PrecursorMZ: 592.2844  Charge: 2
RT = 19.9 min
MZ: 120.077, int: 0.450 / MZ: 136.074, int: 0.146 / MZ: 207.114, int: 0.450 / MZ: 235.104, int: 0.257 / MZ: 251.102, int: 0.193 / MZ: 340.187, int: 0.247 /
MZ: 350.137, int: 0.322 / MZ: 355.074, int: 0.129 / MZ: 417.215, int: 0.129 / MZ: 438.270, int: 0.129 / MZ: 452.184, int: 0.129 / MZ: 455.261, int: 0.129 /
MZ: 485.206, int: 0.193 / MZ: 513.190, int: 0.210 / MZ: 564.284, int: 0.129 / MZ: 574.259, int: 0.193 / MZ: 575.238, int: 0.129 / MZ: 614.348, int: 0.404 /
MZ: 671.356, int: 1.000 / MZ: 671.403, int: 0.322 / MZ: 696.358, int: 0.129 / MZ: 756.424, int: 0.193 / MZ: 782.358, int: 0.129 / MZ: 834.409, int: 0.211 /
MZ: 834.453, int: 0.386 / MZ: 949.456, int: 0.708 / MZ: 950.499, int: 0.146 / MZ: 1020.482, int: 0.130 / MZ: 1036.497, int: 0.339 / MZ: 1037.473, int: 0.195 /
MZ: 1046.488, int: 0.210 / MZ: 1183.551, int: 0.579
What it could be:
1. FSDYGPELQK, probability 99%
Modifications: none
Chemical formula: C54H78N12O18
Theoretical neutral mass: 1182.5557 Da
Precursor mass error: -1.2 ppm
Matched intensity: 68%
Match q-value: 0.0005
Ions assigned:
MZ: 120.077, int: 0.450, label: a1 / MZ: 136.074, int: 0.146, label: imm Y / MZ: 207.114, int: 0.450, label: a2 / MZ: 235.104, int: 0.257, label: b2 / MZ: 251.102, int: 0.193, label: ? / MZ: 340.187, int: 0.247, label: int(PEL) /
MZ: 350.137, int: 0.322, label: b3 / MZ: 355.074, int: 0.129, label: ? / MZ: 417.215, int: 0.129, label: ? / MZ: 438.270, int: 0.129, label: ? / MZ: 452.184, int: 0.129, label: ? / MZ: 455.261, int: 0.129, label: ? /
MZ: 485.206, int: 0.193, label: a4 / MZ: 513.190, int: 0.210, label: b4 / MZ: 564.284, int: 0.129, label: ? / MZ: 574.259, int: 0.193, label: ? / MZ: 575.238, int: 0.129, label: ? / MZ: 614.348, int: 0.404, label: y5 /
MZ: 671.356, int: 1.000, label: y6 / MZ: 671.403, int: 0.322, label: ? / MZ: 696.358, int: 0.129, label: ? / MZ: 756.424, int: 0.193, label: ? / MZ: 782.358, int: 0.129, label: ? / MZ: 834.409, int: 0.211, label: ? /
MZ: 834.453, int: 0.386, label: y7 / MZ: 949.456, int: 0.708, label: y8 / MZ: 950.499, int: 0.146, label: ? / MZ: 1020.482, int: 0.130, label: ? / MZ: 1036.497, int: 0.339, label: y9 / MZ: 1037.473, int: 0.195, label: b9 /
MZ: 1046.488, int: 0.210, label: ? / MZ: 1183.551, int: 0.579, label: p

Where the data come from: Sample source (organism): Opisthorchis viverrini. Recorded for this sample: material: 120k extracellular vesicles from adult worm excretory/secretory products; medium: RPMI 1640 with 1% glucose; extract: intravesicular cargo proteins (sonication release); fraction: gel slice 3. The protein sample was treated with trypsin for digestion. Measurements were performed with TripleTOF 6600 as the instrument.